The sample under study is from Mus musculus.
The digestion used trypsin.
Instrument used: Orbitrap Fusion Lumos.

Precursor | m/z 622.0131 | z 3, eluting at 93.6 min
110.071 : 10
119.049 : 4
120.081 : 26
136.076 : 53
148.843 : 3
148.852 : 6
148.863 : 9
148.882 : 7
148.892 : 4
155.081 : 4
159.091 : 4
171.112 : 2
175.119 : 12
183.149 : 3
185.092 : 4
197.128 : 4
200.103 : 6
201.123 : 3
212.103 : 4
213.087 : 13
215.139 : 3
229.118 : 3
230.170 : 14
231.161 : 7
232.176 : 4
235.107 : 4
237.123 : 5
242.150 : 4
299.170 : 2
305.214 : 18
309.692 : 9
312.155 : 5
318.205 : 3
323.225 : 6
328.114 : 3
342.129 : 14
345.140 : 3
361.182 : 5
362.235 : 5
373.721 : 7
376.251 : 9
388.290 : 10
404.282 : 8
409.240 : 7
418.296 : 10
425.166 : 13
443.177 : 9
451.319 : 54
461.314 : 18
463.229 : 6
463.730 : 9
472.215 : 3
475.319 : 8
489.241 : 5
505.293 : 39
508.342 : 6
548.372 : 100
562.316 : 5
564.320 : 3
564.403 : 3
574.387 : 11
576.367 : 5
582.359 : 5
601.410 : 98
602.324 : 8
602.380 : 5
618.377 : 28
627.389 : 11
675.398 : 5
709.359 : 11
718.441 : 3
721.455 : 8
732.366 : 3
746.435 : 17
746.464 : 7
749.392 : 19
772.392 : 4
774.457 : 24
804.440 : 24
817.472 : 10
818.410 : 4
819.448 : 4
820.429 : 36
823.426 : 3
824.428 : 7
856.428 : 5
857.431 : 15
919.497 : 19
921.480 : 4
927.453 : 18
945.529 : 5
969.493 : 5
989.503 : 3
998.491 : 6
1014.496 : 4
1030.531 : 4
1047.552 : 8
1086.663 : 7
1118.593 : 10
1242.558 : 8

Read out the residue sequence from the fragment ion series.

Precursor m/z 622.0131, charge 3+, neutral mass 1863.017 Da.

y ions: C-terminus first, starting mass water plus a proton (19.018):
y1 175.119: +156.101 = R
y 361.182: +186.063 = a gap that may be W, or A + D, or E + G (this step gives no order)
y 489.241: +128.059 = Q
y 602.324: +113.083 = L/I
y 749.392: +147.068 = F
y 820.429: +71.037 = A
y 919.497: +99.068 = V
y 1047.552: +128.055 = Q
y 1118.593: +71.041 = A
Difference between MH+ and the last y ion: 745.43 = an unresolved gap

Stepping through the b ions from the N-terminus, beginning from a proton (1.007):
b1 376.251: +375.244 = A with the terminal +304.21
b2 505.293: +129.042 = E
b3 618.377: +113.084 = L/I
b4 746.435: +128.058 = Q
b5 817.472: +71.037 = A
b6 945.529: +128.057 = Q

Combined: [TMTpro]-AELQAQVAFLQ<186.063>R. These steps give only the mass of each gap. L is written for L/I.

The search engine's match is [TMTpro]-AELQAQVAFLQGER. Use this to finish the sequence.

GE weighs 186.064, for the gap of 186.063.
Peptide mass: 1863.018 Da (calculated).

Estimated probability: 99%
Ions assigned:
175.119,y1
361.182,y3
489.241,y4
602.324,y5
749.392,y6
820.429,y7
919.497,y8
1047.552,y9
1118.593,y10
376.251,b1
505.293,b2
618.377,b3
746.435,b4
817.472,b5
945.529,b6
472.215,y4-NH3
732.366,y6-NH3
1030.531,y9-NH3
718.441,a4
299.170,int(AQV)
120.081,Imm-F
305.214,intact tag